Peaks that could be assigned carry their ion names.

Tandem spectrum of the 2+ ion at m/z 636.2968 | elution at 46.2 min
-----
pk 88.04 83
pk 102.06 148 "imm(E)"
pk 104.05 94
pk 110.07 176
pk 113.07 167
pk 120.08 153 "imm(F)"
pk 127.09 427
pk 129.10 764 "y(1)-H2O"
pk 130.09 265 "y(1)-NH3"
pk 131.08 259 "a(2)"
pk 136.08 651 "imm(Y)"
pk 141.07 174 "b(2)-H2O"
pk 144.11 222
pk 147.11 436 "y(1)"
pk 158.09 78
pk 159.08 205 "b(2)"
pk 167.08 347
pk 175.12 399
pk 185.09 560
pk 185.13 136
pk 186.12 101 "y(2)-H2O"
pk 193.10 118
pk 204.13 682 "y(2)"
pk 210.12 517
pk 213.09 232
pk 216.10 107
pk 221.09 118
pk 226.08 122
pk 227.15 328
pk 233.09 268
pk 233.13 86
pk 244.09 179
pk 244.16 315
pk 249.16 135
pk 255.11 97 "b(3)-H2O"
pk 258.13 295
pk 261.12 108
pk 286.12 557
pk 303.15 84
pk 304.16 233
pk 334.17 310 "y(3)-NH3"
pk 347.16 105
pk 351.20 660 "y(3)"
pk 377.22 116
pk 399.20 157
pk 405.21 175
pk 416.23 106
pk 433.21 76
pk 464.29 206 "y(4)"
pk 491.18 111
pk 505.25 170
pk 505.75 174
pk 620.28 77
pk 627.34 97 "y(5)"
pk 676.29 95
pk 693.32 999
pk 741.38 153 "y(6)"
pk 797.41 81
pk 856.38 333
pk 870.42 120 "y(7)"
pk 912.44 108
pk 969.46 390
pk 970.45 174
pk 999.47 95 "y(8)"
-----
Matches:
* GTNEENYLFGK - very high, 99%
Formula: C56H82N14O20; Calculated monoisotopic mass: 1270.5830 Da; Mass error: -3.1 ppm; Share of listed intensity explained: 36%; Backbone bonds with an ion: 9 of 10; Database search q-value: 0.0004; Protein match: Formate dehydrogenase, alpha subunit (fdsA, A0A0K2GHV6); Protein's organism: Nitrospira moscoviensis

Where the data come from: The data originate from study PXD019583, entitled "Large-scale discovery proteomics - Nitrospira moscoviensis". Material from Nitrospira moscoviensis was analysed. Sample conditions: run type: fraction series; strain: M-1; genome: NZ_CP011801.1; material: cells; medium: NOB mineral salts medium with nitrite; setting: membrane bioreactor, steady state; extract: soluble protein fraction, high pH reversed-phase fractionated; fraction: high pH fraction 3. Enzymatic digestion was performed using trypsin. MS instrument: Q Exactive.